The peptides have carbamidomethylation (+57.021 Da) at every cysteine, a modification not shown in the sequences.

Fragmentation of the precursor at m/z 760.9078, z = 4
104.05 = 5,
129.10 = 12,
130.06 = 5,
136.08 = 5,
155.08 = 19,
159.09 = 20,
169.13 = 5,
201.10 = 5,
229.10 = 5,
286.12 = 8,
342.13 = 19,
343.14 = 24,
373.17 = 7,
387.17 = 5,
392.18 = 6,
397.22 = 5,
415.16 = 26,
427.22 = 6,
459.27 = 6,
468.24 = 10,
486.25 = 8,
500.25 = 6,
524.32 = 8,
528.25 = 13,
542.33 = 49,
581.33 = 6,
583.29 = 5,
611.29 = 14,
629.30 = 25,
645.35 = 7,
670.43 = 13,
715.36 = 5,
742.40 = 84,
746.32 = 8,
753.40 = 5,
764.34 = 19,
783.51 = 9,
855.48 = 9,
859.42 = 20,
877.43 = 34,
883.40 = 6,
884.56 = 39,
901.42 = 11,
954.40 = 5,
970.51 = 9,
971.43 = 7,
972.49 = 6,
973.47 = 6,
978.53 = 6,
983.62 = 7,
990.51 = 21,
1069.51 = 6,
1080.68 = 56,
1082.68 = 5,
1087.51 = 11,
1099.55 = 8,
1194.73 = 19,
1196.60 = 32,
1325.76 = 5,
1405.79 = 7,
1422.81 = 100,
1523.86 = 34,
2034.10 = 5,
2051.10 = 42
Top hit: EDKLYDILPGMELTPMNPVTLKPQGIK [0.50]; EDKLYDLLPGMELTPMNPVTLKPQGIK [0.50]
Mass alone cannot separate the I and L versions.
Fragment annotation (first sequence):
- y_13, 1422.81
- y_10, 1080.68
- y_5, 542.33
- y_19, 2051.10
- y_8, 884.56
- y_14, 1523.86
- b_7, 877.43
- internal PGME, 415.16
- internal PGMELT, 629.30
- internal PMN, 343.14
- b_8, 990.51
- b_7-H2O, 859.42
- y_11, 1194.73
- b_6, 764.34
- internal PG, 155.08
- y_6, 670.43
- y_1-H2O, 129.10
- b_4-H2O, 468.24
- y_7, 783.51
- internal PGM, 286.12
- b_4, 486.25
- b_6-H2O, 746.32
- y_9, 983.62
- y_13-NH3, 1405.79
- b_3, 373.17
- internal LYD, 392.18
- b_8-H2O, 972.49
- b_8-NH3, 973.47
- imm(Y), 136.08
- y_12, 1325.76
- imm(M), 104.05
- internal PM-CO, 201.10
- y_19-NH3, 2034.10
- internal PM, 229.10

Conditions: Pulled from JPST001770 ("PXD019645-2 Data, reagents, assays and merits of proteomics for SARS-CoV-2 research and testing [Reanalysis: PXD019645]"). Protease used: trypsin. Source instrument: Orbitrap Fusion Lumos.